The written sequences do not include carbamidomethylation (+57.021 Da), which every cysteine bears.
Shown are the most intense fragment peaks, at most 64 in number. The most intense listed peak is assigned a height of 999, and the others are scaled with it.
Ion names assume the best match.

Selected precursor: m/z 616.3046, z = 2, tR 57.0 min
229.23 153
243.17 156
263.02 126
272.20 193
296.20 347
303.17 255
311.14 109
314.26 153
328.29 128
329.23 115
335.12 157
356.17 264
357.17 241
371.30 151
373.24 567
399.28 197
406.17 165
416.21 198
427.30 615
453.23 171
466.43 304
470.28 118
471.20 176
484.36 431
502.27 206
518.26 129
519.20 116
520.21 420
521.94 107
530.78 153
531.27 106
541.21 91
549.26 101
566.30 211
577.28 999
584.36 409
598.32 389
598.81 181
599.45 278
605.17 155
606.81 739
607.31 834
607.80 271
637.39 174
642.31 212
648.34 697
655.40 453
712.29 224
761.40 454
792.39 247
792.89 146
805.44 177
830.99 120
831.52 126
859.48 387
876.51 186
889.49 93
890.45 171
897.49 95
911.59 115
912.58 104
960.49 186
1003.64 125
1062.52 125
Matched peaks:
| m/z | ion |
|---|---|
| 335.12 | y_2 |
| 406.17 | y_3 |
| 520.21 | y_4 |
| 577.28 | y_5 |
| 648.34 | y_6 |
| 761.40 | y_7 |
| 890.45 | y_8 |
| 1003.64 | y_9 |
| 229.23 | b_2 |
| 471.20 | b_4 |
| 584.36 | b_5 |
| 655.40 | b_6 |
| 897.49 | b_9 |
| 453.23 | b_4-H2O |
| 566.30 | b_5-H2O |
| 637.39 | b_6-H2O |
| 314.26 | a_3 |
| 502.27 | y_4-H2O or y_9 2+ |
| 607.31 | precursor-H2O 2+ |
Peptide: EVLELAGNACR
Reliability: firm, 99%
Elemental formula: C50H86N16O18S; Theoretical neutral mass: 1230.6027 Da; Share of listed intensity explained: 39%; Organism: Prymnesium parvum; Neutral mass: 1230.595 Da; Cleavage: one end was not made by the enzyme; Order taken from the database: E1-V2, C10-R11

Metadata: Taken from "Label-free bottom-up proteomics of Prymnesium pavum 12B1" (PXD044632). Taxon: Prymnesium parvum. Conditions of this sample: strain: 12B1; material: lyophilized cell pellet; extract: tryptic peptides (urea/SDS lysate). Digestion of the proteins employed trypsin. Instrument: Orbitrap Fusion, CID. Fragment masses are of low resolution, good to about 0.5 m/z.